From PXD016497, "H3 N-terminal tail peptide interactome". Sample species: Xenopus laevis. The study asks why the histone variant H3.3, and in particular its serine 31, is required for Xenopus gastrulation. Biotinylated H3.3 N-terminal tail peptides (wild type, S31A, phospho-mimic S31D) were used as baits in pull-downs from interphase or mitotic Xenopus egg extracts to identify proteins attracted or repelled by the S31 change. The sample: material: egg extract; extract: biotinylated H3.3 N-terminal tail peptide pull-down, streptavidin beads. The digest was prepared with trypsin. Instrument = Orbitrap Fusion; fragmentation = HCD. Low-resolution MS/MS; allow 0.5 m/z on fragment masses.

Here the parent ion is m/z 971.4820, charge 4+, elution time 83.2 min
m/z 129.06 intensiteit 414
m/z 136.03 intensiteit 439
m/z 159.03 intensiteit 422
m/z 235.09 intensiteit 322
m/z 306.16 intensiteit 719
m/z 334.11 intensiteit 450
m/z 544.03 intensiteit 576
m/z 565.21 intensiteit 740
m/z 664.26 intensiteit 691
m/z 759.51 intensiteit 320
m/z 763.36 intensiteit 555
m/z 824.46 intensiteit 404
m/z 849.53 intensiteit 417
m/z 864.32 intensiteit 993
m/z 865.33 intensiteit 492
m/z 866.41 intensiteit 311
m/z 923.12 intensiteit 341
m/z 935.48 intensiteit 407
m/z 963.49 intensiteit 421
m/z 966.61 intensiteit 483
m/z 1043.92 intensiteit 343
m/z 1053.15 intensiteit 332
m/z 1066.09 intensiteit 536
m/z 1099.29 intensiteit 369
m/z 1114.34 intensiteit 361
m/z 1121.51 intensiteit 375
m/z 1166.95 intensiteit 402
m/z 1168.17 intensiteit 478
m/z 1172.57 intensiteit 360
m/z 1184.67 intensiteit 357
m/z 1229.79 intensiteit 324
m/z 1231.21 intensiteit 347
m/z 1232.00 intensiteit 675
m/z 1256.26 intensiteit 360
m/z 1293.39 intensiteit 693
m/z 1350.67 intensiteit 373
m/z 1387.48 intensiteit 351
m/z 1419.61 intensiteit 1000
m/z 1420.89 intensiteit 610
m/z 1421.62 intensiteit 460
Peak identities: 136.03 is Y immonium; 159.03 is W immonium; 235.09 is a2; 306.16 is y2; 334.11 is b3; 544.03 is b10++; 565.21 is y5; 664.26 is y6; 763.36 is y7; 864.32 is y8; 865.33 is y8 isotope; 963.49 is y9; 1121.51 is y19++; 1166.95 is b20++; 1232.00 is b21++; 1293.39 is y22++; 1421.62 is y13
Peptide call: VYAVEKNPNAVITLEGWRYEEWGSQVTVVSGDMR
Conf.: fairly high, 90%
Chemical formula: C173H264N46O54S
Precursor mass error: -1.5 ppm
Explained intensity: 50%
Bond coverage: 12 of 33
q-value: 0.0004
Neutral mass: 3881.899 Da
Order taken from the database: V1-A3, V4-A10, V11-I12, T13-E15, G16-E20, W22-Q25, S30-D32, M33-R34